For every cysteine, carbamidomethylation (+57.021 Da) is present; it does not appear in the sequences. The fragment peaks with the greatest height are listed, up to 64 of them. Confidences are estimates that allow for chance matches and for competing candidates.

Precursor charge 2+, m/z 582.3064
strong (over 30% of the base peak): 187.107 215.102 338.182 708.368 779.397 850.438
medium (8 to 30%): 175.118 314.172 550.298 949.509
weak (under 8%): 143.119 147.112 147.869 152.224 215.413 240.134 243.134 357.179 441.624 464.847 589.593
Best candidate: DVVAASAFVER
How sure: secure
Molecular formula: C51H82N14O17 | Monoisotopic mass: 1162.5982 Da | Error: +0.0 ppm | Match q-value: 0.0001 | Protein match: Heat shock protein 90 (hsp-90, Q18688) | Organism: Caenorhabditis elegans
Marked peaks: 175.12: y1+, 187.11: a2+, 215.10: b2+, 314.17: b3+, 550.30: y4+, 708.37: y6+, 779.40: y7+, 850.44: y8+, 949.51: y9+

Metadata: Taxon: Caenorhabditis elegans. RNA pulldown study to find proteins that read 5-methylcytosine (m5C) and its oxidised derivatives (hm5C, hm5Cm, f5C) in C. elegans. Biotinylated RNA baits carrying modified cytosines in single-strand, double-strand and loop contexts were incubated with whole-worm lysates from gravid adults, with beads-only and unmodified-C baits as controls, in biological triplicate. Experimental condition: material: whole worm lysate, RNA bait pulldown; time: gravid adult; medium: NGM plates with E. coli HB101. The proteins had been digested by trypsin. Instrument for these spectra: Q Exactive. Charge deconvolution was applied to those fragments whose charge was readable.